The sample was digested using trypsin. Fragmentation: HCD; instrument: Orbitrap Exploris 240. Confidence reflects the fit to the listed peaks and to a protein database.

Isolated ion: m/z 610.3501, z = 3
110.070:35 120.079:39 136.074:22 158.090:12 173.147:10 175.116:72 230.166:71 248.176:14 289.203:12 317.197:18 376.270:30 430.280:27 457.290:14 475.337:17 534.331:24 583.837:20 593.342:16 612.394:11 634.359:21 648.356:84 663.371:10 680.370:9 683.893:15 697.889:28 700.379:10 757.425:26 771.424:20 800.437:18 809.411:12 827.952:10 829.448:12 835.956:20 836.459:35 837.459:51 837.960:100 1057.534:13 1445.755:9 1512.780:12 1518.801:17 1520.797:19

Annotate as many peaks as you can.
F immonium (120.08), Y immonium (136.07), y1-NH3 (158.09), y1 (175.12), whole tag (230.17), a1 (289.20), b1 (317.20), b2 (430.28), y4 (534.33), b6++ (583.84), b3 (593.34), b7++ (648.36), y5 (663.37), b4 (680.37), b8++ (697.89), y9++ (700.38), b9++ (771.42), b5 (809.41)

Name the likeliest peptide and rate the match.
[TMT6plex]-SLYSEK[TMT6plex]EVFIR
How sure: 0.99

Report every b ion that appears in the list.
b1, b2, b3, b4, b5, b6, b7, b8 and b9.

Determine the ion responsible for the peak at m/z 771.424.
What appears at m/z 771.424 is b9++, namely the first 9 residues (SLYSEKEVF), charge 2+.